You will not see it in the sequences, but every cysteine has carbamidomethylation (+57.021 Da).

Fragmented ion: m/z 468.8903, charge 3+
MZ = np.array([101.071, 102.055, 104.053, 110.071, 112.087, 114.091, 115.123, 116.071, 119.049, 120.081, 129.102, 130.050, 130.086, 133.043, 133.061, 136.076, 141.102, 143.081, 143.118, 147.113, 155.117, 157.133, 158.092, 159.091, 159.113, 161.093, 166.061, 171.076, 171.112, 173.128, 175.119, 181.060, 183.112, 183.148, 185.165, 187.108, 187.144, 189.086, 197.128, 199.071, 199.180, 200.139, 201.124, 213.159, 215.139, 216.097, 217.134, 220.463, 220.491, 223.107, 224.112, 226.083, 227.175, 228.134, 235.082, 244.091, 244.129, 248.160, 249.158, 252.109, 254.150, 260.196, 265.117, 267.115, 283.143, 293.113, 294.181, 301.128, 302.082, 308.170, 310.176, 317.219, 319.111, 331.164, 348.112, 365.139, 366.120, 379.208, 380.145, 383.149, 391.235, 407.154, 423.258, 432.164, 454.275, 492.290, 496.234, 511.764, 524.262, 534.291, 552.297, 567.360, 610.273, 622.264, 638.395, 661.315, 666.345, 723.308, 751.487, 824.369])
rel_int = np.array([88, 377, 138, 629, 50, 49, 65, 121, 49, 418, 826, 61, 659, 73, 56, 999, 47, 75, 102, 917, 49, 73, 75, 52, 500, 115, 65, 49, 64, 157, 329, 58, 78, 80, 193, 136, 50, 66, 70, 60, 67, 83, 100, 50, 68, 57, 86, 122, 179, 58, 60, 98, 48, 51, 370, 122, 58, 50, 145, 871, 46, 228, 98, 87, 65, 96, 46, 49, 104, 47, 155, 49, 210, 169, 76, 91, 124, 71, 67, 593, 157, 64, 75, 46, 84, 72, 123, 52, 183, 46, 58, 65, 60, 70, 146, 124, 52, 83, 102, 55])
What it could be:
1) NHMLNENEYIK	almost certain
Mods: none
Calculated monoisotopic mass: 1403.6503 Da
Error: -0.9 ppm
Protein: isoleucine--tRNA ligase (PF3D7_1332900, Q8IDZ9)
Residues: 1220-1230
Protein's organism: Plasmodium falciparum
Neutral mass: 1403.649 Da
Peaks accounted for:
- 102.055: imm E
- 104.053: imm M
- 110.071: imm H
- 129.102: y1-H2O
- 130.086: y1-NH3
- 136.076: imm Y
- 147.113: y1
- 200.139: int. LN-CO
- 216.097: int. NE-CO
- 224.112: a2
- 226.083: int. NE-H2O
- 228.134: int. LN
- 235.082: b2-NH3
- 244.091: int. NE
- 252.109: b2
- 260.196: y2
- 265.117: int. EY-CO
- 293.113: int. EY
- 365.139: b3-H2O
- 366.120: b3-NH3
- 383.149: b3
- 407.154: int. NEY
- 423.258: y3
- 496.234: b4
- 511.764: y8^2
- 534.291: y4-H2O
- 552.297: y4
- 610.273: b5
- 666.345: y5

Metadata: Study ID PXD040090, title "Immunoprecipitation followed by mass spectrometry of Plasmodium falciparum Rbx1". The specimen is from Plasmodium falciparum 3D7. Interaction partners of the Plasmodium falciparum RING-box protein Rbx1 were identified by Myc-Trap immunoprecipitation from parasites episomally expressing myc-tagged PfRbx1. Wild type D10 parasites processed the same way served as the control, with three experiments each. The peptides come from proteins digested with trypsin. Instrument = Q Exactive HF; fragmentation = HCD.